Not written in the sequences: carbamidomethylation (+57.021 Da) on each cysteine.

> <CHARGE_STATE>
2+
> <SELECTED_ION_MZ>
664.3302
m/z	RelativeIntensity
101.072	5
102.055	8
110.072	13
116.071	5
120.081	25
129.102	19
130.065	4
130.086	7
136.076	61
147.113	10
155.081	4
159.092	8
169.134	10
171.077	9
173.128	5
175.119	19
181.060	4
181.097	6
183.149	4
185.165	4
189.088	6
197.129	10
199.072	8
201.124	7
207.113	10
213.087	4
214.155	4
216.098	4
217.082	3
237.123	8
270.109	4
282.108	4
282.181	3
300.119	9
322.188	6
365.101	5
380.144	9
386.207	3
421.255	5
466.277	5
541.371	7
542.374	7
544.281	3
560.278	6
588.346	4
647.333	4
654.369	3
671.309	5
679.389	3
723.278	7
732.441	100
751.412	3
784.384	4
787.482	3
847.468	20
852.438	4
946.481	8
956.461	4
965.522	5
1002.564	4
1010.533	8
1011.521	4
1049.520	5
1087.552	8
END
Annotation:
175.12	y(1)+ +R
322.19	y(2)+ +F
421.26	y(3)+ +V
732.44	y(6)+ +PTL
847.47	y(7)+ +D
1010.53	y(8)+ +Y
217.08	b(2)+ +ES
199.07	b(2)-H2O+
300.12	b(3)-H2O+
102.06	a(1)+
189.09	a(2)+
213.09	int(DP)
380.14	int(TYD)
120.08	Imm-F
136.08	Imm-Y
Putative peptide: ESTYDPTLVFR - 99%
Elemental formula: C60H90N14O20
Monoisotopic mass: 1326.6456 Da
Bond coverage: 7 of 10
From protein: Eukaryotic translation initiation factor 4E, putative (Tb06.28P18.1010, Q585M4)
Organism: Trypanosoma brucei
Observed mass: 1326.646 Da
Order not shown by the fragments: E1-S2, P6-L8

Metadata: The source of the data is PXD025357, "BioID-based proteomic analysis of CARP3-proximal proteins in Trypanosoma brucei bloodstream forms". Species sampled: Trypanosoma brucei. Proteins were proteolysed with trypsin. Measured on Q Exactive. Fragments with a clear isotope pattern were recalculated as singly charged ions.